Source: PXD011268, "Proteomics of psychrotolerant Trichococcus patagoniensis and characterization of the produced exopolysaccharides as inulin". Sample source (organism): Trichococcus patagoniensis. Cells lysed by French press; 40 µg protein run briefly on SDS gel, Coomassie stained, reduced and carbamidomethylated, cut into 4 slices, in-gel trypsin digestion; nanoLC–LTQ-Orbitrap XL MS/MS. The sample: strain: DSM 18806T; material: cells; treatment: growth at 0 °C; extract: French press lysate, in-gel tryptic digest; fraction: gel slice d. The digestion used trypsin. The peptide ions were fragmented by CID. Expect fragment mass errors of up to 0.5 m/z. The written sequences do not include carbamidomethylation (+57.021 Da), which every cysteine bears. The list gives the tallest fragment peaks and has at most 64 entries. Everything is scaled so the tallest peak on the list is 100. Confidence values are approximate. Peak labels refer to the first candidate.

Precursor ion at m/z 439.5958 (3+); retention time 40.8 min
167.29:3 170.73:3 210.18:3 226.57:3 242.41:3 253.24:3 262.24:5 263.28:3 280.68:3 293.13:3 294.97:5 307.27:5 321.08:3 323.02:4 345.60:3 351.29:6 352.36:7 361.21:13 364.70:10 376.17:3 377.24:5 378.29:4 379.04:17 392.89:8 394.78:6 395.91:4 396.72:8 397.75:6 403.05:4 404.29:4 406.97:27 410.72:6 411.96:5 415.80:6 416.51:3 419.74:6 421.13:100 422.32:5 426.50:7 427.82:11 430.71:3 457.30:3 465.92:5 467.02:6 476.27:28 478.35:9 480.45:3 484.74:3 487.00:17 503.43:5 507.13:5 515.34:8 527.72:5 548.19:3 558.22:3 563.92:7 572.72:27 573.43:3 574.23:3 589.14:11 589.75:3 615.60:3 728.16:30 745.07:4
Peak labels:
361.21: y3+ +VSR
476.27: y4+ +D
589.14: y5+ +I
728.16: b6+
364.70: b6++
421.13: b7++ +I
Ranking: {"MKLIELIDVSR": 0.95}
Modifications: none
Calculated mass: 1315.7534 Da
Precursor error: +9.3 ppm
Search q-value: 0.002
Species: Trichococcus patagoniensis
Neutral mass: 1315.766 Da
Residues the ladder does not order: M1-L6, V9-R11